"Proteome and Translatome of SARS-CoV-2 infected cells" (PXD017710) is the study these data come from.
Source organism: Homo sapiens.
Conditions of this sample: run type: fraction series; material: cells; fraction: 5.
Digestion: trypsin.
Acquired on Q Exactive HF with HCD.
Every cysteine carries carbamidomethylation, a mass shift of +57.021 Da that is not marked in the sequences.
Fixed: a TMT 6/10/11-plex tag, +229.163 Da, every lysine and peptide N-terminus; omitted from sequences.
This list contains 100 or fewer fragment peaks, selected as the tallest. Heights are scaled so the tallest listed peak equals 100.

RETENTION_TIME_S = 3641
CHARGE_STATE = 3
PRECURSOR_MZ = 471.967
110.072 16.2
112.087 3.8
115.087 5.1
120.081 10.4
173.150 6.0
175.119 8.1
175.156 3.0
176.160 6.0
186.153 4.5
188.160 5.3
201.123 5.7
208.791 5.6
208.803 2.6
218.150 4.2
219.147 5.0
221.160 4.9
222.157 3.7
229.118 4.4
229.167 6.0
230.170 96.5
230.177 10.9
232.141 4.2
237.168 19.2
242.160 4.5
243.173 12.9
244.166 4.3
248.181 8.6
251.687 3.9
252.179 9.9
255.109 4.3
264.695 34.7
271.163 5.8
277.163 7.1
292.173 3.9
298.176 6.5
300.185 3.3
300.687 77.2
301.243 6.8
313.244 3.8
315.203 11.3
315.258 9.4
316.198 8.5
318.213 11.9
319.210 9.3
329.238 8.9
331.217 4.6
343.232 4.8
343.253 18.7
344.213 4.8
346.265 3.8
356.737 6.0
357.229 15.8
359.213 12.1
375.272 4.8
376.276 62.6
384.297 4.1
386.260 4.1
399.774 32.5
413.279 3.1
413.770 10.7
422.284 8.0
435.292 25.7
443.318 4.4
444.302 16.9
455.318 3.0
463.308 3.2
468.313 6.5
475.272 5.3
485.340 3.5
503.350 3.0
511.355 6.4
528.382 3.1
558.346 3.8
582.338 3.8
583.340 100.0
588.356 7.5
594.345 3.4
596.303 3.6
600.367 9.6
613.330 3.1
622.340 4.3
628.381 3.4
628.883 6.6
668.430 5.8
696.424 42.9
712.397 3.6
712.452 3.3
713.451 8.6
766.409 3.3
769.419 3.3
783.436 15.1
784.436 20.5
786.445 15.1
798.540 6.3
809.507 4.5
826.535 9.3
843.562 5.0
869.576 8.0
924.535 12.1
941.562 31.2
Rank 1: VRDLLDPK
P(correct): 99%
Also possible: none
Molecular formula: C58[13C]8H114N14[15N]2O17 | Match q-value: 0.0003 | Measured neutral mass: 1412.879 Da
Assigned peaks:
376.276,y1
237.168,y2(2+)
588.356,y3
329.238,b1
485.340,b2
243.173,b2(2+)
600.367,b3
300.687,b3(2+)
713.451,b4
357.229,b4(2+)
826.535,b5
413.770,b5(2+)
941.562,b6
455.318,y2-H2O
468.313,b2-NH3
583.340,b3-NH3
292.173,b3-NH3(2+)
696.424,b4-NH3
809.507,b5-NH3
924.535,b6-NH3
301.243,a1
798.540,a5
201.123,internal DL-CO
229.118,internal DL
112.087,R-NH3 immonium
230.170,tag ion